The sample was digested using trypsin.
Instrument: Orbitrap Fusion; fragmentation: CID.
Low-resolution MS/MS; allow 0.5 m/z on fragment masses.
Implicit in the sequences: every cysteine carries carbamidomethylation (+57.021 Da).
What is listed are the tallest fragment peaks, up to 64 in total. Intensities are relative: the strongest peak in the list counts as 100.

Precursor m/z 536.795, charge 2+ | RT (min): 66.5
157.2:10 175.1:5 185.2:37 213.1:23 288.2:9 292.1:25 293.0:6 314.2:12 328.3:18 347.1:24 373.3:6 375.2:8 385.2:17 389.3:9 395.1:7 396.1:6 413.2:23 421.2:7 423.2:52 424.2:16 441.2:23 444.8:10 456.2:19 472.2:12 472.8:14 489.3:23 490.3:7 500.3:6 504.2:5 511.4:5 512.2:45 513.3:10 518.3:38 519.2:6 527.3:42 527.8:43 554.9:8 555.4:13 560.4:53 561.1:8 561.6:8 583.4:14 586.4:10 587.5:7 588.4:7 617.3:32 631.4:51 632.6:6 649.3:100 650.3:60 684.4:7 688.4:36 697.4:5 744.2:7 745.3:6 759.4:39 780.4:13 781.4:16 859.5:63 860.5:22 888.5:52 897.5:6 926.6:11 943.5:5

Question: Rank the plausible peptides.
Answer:
1. ALEAAVEELK 0.99

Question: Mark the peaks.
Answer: a2 (157.2), b2 (185.2), b3 (314.2), b4 (385.2), y3 (389.3), y8++ (444.8), b5 (456.2), y4-H2O (500.3), y4 (518.3), y4 M+1 (519.2), parent-H2O++ (527.8), b6 (555.4), y5 (617.3), b7 (684.4), y6 (688.4), y7 (759.4), y8 (888.5), b9 (926.6)

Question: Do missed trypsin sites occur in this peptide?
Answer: Count: 0.

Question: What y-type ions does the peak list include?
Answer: y3, y4, y5, y6, y7 and y8.

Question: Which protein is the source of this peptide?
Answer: Uncharacterized protein (AB1Y20_010682, A0AB34IRQ9), residues 48 to 57.